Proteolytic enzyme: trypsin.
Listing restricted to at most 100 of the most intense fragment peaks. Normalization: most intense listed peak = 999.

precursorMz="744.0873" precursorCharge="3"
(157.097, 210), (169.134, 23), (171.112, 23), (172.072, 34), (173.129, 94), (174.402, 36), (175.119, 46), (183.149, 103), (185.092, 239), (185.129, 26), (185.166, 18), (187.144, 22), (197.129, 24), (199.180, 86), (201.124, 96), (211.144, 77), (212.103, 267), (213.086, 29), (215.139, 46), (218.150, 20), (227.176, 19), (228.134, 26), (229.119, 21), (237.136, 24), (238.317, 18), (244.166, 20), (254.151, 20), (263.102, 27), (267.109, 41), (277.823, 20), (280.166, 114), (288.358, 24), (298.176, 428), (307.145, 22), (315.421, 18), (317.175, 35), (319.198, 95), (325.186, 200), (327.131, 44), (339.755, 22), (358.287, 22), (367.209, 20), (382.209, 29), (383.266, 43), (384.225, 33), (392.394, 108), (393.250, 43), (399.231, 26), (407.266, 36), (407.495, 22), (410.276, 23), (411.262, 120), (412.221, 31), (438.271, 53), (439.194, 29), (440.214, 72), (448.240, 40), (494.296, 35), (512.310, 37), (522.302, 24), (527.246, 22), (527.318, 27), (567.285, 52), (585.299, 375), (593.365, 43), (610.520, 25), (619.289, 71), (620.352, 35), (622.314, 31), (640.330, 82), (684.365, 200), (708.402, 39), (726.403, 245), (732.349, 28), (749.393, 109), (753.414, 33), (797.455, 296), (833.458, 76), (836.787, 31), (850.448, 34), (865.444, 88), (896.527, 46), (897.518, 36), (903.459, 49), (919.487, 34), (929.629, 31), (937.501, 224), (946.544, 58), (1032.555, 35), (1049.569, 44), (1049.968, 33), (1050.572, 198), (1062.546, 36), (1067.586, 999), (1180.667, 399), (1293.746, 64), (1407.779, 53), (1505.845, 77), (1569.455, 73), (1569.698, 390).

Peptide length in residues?
Peptide length = 21 residues.

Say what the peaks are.
157.10 = a2, 171.11 = int. IG, 172.07 = int. GN, 183.15 = int. PL-CO, 185.09 = b2, 187.14 = int. LT-CO, 197.13 = int. LT-H2O, 199.18 = int. LL-CO, 201.12 = y2-NH3, 211.14 = int. PL, 212.10 = int. PN, 213.09 = int. DP, 215.14 = int. LT, 218.15 = y2, 227.18 = int. LL, 228.13 = int. NL, 237.14 = int. VH, 267.11 = int. HE, 280.17 = b3-H2O, 298.18 = b3, 319.20 = y3, 325.19 = int. PNL, 327.13 = int. DPN, 383.27 = a4, 384.23 = int. IGNV, 393.25 = b4-H2O, 399.23 = y7++, 411.26 = b4, 438.27 = int. PNLI, 439.19 = int. HETA, 440.21 = int. DPNL, 448.24 = y4, 494.30 = b5-H2O, 512.31 = b5, 567.29 = y5-H2O, 585.30 = y5, 593.37 = b6-H2O, 684.37 = y6, 708.40 = b7-H2O, 726.40 = b7, 797.46 = y7, 896.53 = y8, 919.49 = b9-H2O, 937.50 = b9, 1049.57 = y10-H2O, 1050.57 = b10, 1067.59 = y10, 1180.67 = y11, 1293.75 = y12, 1407.78 = y13

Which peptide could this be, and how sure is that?
SPLLTVDPNLIGNVLVHETAK (confident)

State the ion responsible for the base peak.
The identity of the m/z 1067.586 peak is y10: the last 10 residues (GNVLVHETAK), charge 1+.